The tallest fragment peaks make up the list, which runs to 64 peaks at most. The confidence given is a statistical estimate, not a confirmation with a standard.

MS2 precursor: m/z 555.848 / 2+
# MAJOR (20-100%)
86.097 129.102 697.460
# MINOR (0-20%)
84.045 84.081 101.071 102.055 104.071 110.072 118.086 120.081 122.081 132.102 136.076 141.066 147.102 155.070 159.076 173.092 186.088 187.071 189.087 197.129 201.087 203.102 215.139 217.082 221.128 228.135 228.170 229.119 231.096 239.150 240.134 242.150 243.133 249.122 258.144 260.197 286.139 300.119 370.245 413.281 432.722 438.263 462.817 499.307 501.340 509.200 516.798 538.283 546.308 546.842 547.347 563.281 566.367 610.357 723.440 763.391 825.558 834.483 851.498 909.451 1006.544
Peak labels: 84.045 -> Imm-E-18, 84.081 -> Imm-K-17, 86.097 -> Imm-L/I, 101.071 -> Imm-Q, 102.055 -> Imm-E, 132.102 -> y1, 159.076 -> a2, 187.071 -> b2, 258.144 -> a3, 260.197 -> y2, 286.139 -> b3, 370.245 -> y3-18, 413.281 -> y7^2, 462.817 -> y8^2, 501.340 -> y4, 546.842 -> precursor-18^2, 566.367 -> internal PVLQK, 610.357 -> b6, 697.460 -> y6, 723.440 -> b7, 825.558 -> y7, 851.498 -> b8
Best candidate: GEVKPVLQKL (99%)
Intensity explained: 40%
Neutral mass: 1109.681 Da
Order not shown by the fragments: G1-E2, P5-V6

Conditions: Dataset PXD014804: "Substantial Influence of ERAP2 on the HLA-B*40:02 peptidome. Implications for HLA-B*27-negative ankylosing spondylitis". The biological source of the sample is Homo sapiens. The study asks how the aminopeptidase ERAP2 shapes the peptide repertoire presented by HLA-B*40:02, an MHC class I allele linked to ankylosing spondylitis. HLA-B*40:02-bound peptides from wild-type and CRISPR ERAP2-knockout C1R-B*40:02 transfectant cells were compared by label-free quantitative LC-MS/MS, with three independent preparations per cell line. Sample conditions: strain: HMy2.C1R transfected with HLA-B*40:02; material: B lymphoblastoid cells; extract: HLA class I-bound peptides (W6/32 immunoaffinity, acid elution). Sample preparation did not include digestion with a protease. Fragmentation by HCD; spectra measured on Q Exactive.